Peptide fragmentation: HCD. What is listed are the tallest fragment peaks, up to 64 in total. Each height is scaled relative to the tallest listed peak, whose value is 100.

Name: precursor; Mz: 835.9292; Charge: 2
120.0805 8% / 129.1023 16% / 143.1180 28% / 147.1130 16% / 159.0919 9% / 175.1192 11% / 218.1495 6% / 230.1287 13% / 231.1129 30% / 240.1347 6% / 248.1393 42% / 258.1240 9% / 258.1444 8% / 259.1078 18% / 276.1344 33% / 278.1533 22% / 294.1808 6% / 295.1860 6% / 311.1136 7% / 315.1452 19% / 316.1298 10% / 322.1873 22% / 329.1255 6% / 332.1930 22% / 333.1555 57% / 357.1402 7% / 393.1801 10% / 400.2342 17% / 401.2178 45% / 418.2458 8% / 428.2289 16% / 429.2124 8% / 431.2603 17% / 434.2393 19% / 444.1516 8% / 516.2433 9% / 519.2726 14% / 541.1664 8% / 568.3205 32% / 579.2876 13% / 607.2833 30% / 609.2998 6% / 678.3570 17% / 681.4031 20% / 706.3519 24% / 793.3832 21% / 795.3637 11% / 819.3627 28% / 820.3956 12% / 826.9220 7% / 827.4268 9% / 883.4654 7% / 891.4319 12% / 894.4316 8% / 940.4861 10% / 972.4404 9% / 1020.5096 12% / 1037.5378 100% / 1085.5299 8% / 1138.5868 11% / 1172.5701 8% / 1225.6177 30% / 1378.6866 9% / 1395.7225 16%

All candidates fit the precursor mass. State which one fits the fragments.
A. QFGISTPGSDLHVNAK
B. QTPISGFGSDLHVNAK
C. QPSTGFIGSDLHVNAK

Result: A, QFGISTPGSDLHVNAK.

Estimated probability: 99%
Fragment matches: 120.0805 imm. F, 129.1023 y1-H2O, 147.1130 y1, 218.1495 y2, 240.1347 internal GIS-H2O, 248.1393 a2, 258.1240 b2-H2O, 258.1444 internal GIS, 259.1078 b2-NH3, 276.1344 b2, 315.1452 b3-H2O, 316.1298 b3-NH3, 332.1930 y3, 333.1555 b3, 357.1402 internal PGSD, 428.2289 b4-H2O, 429.2124 b4-NH3, 431.2603 y4, 516.2433 b5-NH3, 519.2726 y10++, 568.3205 y5, 607.2833 internal PGSDLH, 681.4031 y6, 826.9220 p-H2O++, 827.4268 p-H2O++ iso1, 883.4654 y8, 940.4861 y9, 972.4404 b10-H2O, 1020.5096 y10-NH3, 1037.5378 y10, 1085.5299 b11-H2O, 1138.5868 y11, 1225.6177 y12, 1378.6866 y14-NH3, 1395.7225 y14